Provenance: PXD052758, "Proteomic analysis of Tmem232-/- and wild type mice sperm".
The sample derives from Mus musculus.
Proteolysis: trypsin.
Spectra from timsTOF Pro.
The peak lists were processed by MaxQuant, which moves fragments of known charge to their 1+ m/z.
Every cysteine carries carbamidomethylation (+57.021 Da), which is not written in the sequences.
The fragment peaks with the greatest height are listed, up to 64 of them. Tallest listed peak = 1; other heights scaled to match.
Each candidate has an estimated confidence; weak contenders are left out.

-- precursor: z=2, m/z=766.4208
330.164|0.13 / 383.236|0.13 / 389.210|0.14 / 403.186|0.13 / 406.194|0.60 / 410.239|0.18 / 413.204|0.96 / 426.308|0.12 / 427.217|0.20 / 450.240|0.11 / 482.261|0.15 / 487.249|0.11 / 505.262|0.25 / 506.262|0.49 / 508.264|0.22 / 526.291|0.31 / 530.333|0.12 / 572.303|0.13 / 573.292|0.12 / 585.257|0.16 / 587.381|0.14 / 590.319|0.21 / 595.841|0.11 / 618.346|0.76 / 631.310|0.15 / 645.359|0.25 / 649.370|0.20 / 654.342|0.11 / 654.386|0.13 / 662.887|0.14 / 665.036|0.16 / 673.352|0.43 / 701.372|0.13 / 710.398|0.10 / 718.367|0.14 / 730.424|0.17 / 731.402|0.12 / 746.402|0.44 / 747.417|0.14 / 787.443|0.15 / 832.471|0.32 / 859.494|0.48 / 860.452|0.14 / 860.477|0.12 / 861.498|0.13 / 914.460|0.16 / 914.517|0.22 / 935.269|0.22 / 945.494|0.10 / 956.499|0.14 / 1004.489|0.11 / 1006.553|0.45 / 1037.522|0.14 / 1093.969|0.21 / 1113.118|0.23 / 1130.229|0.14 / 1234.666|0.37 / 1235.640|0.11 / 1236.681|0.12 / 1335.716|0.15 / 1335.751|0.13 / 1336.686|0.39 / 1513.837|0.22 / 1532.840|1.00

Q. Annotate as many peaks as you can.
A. y4 = 406.194, y5 = 505.262, y6 = 618.346, y7 = 746.402, y8 = 859.494, y9 = 1006.553, y11 = 1234.666, y12 = 1335.716, b4 = 413.204, b5 = 526.291, b6 = 673.352, y5-H2O = 487.249, a6 = 645.359, internal-TDL = 330.164

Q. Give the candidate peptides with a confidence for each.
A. PVTDLFLQLVDSGK
Conf.: very high

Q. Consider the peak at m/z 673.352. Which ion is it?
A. The ion at m/z 673.352 is b6, corresponding to the first 6 residues (PVTDLF), charge 1+.

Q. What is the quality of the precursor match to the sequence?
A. The m/z should be 766.4220 in theory, so the error is -1.5 ppm.

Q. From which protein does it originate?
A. Leucine-rich PPR motif-containing protein, mitochondrial (Lrpprc, Q6PB66), residues 1251 to 1264.